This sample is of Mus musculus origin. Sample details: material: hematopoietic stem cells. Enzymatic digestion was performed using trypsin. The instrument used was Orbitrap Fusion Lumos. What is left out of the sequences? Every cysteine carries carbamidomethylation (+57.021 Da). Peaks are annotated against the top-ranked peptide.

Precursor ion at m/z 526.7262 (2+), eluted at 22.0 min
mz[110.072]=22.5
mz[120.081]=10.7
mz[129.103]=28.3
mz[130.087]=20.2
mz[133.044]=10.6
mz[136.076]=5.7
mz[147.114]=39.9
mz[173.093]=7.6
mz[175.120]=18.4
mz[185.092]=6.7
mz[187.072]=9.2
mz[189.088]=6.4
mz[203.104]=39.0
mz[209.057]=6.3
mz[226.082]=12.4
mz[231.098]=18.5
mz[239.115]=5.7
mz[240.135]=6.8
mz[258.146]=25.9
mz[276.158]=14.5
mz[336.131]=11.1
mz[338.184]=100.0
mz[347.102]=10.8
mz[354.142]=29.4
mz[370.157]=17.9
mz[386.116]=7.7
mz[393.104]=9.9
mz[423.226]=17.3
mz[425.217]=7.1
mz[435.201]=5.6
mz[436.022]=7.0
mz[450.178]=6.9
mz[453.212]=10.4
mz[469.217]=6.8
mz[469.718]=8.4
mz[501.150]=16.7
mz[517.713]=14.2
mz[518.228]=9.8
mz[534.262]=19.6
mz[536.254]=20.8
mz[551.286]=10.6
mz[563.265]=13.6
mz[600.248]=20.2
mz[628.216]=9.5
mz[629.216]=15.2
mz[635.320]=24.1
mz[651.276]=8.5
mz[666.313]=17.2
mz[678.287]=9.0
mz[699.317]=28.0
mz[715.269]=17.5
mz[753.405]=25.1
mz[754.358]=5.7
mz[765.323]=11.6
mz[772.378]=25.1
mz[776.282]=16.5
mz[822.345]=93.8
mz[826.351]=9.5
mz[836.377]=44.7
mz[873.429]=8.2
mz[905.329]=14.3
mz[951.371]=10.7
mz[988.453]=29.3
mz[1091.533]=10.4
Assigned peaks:
110.072: imm. H
136.076: imm. Y
175.120: y1
189.088: a2
336.131: b3-18
338.184: y2
354.142: b3
425.217: a4
435.201: b4-18
453.212: b4
469.217: y7^2
600.248: b5
635.320: y5-64
651.276: b6-64
699.317: y5
715.269: b6
772.378: y6-64
836.377: y6
873.429: y7-64
Best candidate: DTHVM[+15.9949]DYR, secure, 99%
Chemical formula: C43H65N13O16S; Calculated monoisotopic mass: 1051.4393 Da; Explained intensity: 35%; Bonds covered: 7 of 7; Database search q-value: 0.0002; Organism: Mus musculus; Observed mass: 1051.438 Da